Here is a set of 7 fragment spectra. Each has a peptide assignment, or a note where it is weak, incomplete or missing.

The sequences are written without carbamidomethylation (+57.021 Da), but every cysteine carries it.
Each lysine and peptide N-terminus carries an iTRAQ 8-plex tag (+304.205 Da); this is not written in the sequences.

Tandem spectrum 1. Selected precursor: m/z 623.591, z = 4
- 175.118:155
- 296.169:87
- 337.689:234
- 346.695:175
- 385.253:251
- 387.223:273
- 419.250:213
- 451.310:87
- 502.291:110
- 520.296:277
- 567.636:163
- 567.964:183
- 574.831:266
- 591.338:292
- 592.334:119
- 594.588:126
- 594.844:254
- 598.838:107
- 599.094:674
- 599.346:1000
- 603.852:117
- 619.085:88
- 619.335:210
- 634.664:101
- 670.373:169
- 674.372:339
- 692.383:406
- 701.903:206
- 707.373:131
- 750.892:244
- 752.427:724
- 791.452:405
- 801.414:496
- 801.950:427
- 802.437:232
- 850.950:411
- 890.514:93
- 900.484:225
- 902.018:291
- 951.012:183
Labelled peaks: 175.12: y1, 385.25: y3, 707.37: y9^2, 750.89: y10^2, 801.41: y11^2, 850.95: y12^2, 567.64: y12^3, 900.48: y13^2, 951.01: y14^2, 419.25: b1, 520.30: b2, 591.34: b3, 692.38: b4, 791.45: b5, 890.51: b6, 701.90: y10-H3PO4^2, 752.43: y11-H3PO4^2, 801.95: y12-H3PO4^2, 902.02: y14-H3PO4^2, 502.29: b2-H2O, 674.37: b4-H2O, 599.09: precursor-H3PO4^4, 619.09: precursor-H2O^4, 619.34: precursor-NH3^4, 387.22: internal VVTS, 567.96: y12^3 13C, 592.33: b3 13C, 599.35: precursor-H3PO4^4 13C
Sequence: NTATVVTSGESRKS(+79.97)PLR [75%]; alternatively NTATVVTSGES(+79.97)RKSPLR [20%]
The peaks do not settle the modification site.

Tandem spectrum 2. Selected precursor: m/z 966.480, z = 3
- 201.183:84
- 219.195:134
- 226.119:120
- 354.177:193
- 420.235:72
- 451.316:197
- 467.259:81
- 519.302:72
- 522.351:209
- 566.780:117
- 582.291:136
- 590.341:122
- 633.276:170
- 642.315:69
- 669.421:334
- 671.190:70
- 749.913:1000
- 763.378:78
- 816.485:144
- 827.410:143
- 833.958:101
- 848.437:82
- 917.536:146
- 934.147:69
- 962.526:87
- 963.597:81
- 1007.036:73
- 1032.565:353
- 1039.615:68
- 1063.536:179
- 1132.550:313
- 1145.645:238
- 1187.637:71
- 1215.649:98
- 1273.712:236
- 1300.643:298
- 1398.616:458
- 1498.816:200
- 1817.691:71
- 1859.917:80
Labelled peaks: 451.32: y1, 522.35: y2, 669.42: y3, 816.49: y4, 917.54: y5, 1032.57: y6, 1145.65: y7, 1273.71: y9, 1498.82: y11, 749.91: y11^2, 833.96: y13^2, 420.24: b1, 519.30: b2, 590.34: b3, 848.44: b6, 1063.54: b8, 1398.62: b11, 1132.55: b9-H3PO4, 1300.64: b11-H3PO4, 226.12: internal PQ, 354.18: internal APQG, 467.26: internal PQGAI, 582.29: internal PQGAID
Sequence: DVASGNSQS(+79.97)PAPQGAIDTFFAK with an M+1 precursor [90%]; alternatively DVASGNS(+79.97)QSPAPQGAIDTFFAK with an M+1 precursor [10%]
The peaks do not settle the modification site.

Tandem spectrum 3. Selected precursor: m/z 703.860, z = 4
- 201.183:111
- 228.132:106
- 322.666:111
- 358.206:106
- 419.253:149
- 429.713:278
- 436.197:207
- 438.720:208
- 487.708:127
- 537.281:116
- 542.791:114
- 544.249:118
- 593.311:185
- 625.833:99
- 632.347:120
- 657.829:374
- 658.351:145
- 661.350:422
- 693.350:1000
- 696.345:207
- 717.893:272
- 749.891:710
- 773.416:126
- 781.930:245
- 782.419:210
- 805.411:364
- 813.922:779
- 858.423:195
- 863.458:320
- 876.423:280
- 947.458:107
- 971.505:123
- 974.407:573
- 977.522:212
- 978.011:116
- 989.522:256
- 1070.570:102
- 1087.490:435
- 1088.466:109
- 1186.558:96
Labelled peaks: 436.20: y3, 542.79: y6^2, 593.31: y7^2, 657.83: y8^2, 693.35: y9^2, 749.89: y10^2, 813.92: y11^2, 863.46: y12^2, 977.52: y14^2, 1070.57: y16^2, 419.25: b1, 974.41: b6, 1087.49: b7, 1186.56: b8, 625.83: y8-CH4SO^2, 661.35: y9-CH4SO^2, 717.89: y10-CH4SO^2, 781.93: y11-CH4SO^2, 805.41: y11-NH3^2, 876.42: b6-H3PO4, 989.52: b7-H3PO4, 228.13: internal VQ, 782.42: y11-CH4SO^2 13C, 978.01: y14^2 13C
Sequence: NSS(+79.97)SVDLVQLAETSKENM(+15.99)R [50%]; alternatively NS(+79.97)SSVDLVQLAETSKENM(+15.99)R [30%]; alternatively NSSS(+79.97)VDLVQLAETSKENM(+15.99)R [15%]
The peaks do not settle the modification site.

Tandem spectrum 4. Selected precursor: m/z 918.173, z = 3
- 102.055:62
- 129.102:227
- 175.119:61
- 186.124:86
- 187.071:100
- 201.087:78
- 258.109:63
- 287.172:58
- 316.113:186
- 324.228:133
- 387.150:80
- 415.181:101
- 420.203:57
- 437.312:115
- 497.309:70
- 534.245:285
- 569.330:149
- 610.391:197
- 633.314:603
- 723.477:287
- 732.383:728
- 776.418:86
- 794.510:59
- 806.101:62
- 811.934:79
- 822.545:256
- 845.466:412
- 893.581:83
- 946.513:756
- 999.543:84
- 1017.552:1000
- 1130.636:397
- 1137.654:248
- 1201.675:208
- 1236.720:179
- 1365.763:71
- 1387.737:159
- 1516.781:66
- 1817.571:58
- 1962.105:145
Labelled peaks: none
Sequence: none found

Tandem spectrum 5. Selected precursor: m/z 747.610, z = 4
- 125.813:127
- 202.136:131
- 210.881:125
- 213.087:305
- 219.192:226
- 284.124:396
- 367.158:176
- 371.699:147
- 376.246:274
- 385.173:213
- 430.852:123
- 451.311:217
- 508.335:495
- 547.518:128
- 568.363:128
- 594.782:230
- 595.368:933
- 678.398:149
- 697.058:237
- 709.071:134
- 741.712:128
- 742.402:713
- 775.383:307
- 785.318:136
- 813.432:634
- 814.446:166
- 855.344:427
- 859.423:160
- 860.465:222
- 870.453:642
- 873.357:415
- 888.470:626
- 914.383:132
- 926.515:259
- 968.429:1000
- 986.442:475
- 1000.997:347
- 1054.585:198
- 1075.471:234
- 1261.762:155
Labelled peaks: none
Sequence: none found

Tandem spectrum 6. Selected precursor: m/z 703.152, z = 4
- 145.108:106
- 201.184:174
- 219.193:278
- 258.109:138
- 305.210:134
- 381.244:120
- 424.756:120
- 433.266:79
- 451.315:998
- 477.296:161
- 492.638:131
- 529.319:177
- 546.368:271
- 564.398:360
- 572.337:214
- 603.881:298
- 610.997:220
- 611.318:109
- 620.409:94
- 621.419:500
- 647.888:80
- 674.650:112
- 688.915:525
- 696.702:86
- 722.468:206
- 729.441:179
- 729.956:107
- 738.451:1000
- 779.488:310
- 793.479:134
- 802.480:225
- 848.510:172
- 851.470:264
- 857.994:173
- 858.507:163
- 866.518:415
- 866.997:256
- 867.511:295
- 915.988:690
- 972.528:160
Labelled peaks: 451.32: y1, 564.40: y2, 621.42: y3, 722.47: y4, 779.49: y5, 866.52: y6, 433.27: b2, 603.88: b6^2, 851.47: b10^2, 915.99: b11^2, 972.53: b12^2, 381.24: y5-H2O^2, 848.51: y6-H2O, 424.76: y6-H2O^2, 688.92: b8-H3PO4^2, 738.45: b9-H3PO4^2, 802.48: b10-H3PO4^2, 867.00: b11-H3PO4^2, 258.11: internal QE, 305.21: intact tag, 867.51: b11-H3PO4^2 13C
Sequence: GALLKDS(+79.97)TVQELSGTGLK [55%]; alternatively GALLKDST(+79.97)VQELSGTGLK [45%]
The peaks do not settle the modification site.

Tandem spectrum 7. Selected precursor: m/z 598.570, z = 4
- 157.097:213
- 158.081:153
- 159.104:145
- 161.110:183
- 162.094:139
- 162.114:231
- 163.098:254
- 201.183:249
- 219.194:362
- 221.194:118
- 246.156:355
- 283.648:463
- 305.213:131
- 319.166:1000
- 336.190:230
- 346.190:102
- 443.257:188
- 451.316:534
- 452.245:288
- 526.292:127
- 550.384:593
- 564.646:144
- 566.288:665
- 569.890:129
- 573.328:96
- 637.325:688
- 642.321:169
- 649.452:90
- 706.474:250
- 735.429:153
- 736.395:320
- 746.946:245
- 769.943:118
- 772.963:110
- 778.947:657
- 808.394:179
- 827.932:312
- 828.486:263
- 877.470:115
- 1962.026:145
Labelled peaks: none
Sequence: no confident match

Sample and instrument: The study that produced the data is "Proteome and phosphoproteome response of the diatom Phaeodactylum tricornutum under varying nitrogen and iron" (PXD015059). Taxonomy: Phaeodactylum tricornutum. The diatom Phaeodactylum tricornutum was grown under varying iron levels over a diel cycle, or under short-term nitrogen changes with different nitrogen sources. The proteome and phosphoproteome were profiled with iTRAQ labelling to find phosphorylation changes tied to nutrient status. Data were collected on LTQ Orbitrap Velos.